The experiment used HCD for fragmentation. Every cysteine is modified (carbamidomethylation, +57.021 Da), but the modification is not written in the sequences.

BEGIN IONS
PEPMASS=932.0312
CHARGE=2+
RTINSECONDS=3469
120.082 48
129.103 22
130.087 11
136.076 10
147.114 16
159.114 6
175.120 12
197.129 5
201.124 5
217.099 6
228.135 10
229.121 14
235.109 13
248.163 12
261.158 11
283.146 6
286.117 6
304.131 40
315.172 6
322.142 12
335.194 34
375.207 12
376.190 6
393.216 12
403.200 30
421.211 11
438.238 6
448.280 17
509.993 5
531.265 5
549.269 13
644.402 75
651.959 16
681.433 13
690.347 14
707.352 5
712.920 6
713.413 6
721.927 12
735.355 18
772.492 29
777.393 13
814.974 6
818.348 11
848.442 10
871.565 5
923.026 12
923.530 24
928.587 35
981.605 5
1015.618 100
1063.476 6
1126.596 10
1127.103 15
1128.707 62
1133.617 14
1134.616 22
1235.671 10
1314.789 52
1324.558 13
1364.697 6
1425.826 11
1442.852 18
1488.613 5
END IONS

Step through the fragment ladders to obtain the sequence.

Charge 2+ and m/z 932.0312 put the neutral mass of the precursor at 1862.048 Da.

The y series goes from the C-terminus, and its starting value is water plus a proton (19.018):
y1 147.114: +128.096 = K
y2 248.163: +101.049 = T
y3 335.194: +87.031 = S
y4 448.280: +113.086 = L/I
y6 644.402: +196.122 = perhaps P + V (order unknown)
y7 772.492: +128.090 = K
y8 871.565: +99.073 = V
y9 928.587: +57.022 = G
y10 1015.618: +87.031 = S
y11 1128.707: +113.089 = L/I
y12 1314.789: +186.082 = W
y13 1442.852: +128.063 = Q
From the end of the y ladder to the whole peptide (MH+): 420.20 = an open gap

Beginning at a proton (1.007), read the b ions from the N-terminus:
b2 235.109: +234.102 = perhaps A + Y, or F + S, or H + P (order unknown)
b3 322.142: +87.033 = S
b4 421.211: +99.069 = V
b5 549.269: +128.058 = Q
b6 735.355: +186.086 = W
b7 848.442: +113.087 = L/I

So far the sequence reads [gap 234.102]SVQWLSGVK[gap 196.122]LSTK, with masses in place of the unread parts. Any L could be I.

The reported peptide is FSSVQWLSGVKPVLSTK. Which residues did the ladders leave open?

234.102 = FS (calculated 234.100)
196.122 = PV (calculated 196.121)
Whole peptide: calculated 1862.030 Da, measured 1862.048.

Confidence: 90%
Fragment assignments:
- 1015.62: y10
- 644.40: y6
- 1128.71: y11
- 1314.79: y12
- 120.08: Imm-F
- 304.13: b3-H2O
- 928.59: y9
- 335.19: y3
- 403.20: b4-H2O
- 772.49: y7
- 923.53: precursor-H2O^2 M+1
- 129.10: y1-H2O
- 735.36: b6
- 1442.85: y13
- 448.28: y4
- 147.11: y1
- 235.11: b2
- 549.27: b5
- 721.93: y13^2
- 923.03: precursor-H2O^2
- 322.14: b3
- 248.16: y2
- 393.22: a4
- 1425.83: y13-NH3
- 130.09: y1-NH3
- 421.21: b4
- 848.44: b7
- 228.14: int(VQ)
- 712.92: y13-H2O^2
- 713.41: y13-NH3^2
- 217.10: b2-H2O
- 814.97: y15^2
- 707.35: a6
- 871.57: y8
- 201.12: int(LS)
- 197.13: int(PV)
- 531.27: b5-H2O